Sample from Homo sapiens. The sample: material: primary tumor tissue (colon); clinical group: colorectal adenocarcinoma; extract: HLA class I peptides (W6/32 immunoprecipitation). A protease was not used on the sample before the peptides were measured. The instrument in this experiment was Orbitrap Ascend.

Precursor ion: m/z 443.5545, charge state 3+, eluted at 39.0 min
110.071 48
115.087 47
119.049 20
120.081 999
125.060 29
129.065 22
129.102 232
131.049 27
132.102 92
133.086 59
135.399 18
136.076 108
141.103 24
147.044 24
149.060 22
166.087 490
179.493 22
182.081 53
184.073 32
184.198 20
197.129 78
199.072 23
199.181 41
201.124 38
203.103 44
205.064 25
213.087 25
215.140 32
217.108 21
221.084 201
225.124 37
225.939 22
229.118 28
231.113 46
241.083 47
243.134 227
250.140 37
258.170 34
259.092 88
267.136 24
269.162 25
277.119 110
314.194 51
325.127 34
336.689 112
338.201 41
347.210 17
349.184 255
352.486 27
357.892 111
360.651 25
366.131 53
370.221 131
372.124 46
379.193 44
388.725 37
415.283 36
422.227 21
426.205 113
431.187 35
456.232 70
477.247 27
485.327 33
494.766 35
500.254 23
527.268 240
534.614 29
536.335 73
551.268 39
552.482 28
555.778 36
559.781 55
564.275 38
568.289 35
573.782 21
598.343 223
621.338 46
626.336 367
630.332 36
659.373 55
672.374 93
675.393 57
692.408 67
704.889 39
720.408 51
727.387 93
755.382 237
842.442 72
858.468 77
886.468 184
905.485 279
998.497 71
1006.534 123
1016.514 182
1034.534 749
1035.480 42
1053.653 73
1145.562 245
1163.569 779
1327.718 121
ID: KKRFDTEEEF [high, 99%]
Formula: C59H89N15O20 | Protein match: Arginine--tRNA ligase, cytoplasmic (RARS1, P54136)
Assignments:
y1 +F 166.087
b2^2 +KK 129.102
b5 +RFD 675.393
b5^2 338.201
b6^2 +T 388.725
b7 +E 905.485
b8 +E 1034.534
b9 +E 1163.569
y2-18 277.119
b8-18 1016.514
b9-18 1145.562
a8 1006.534
internal EE-18 241.083
internal EE 259.092
F immonium 120.081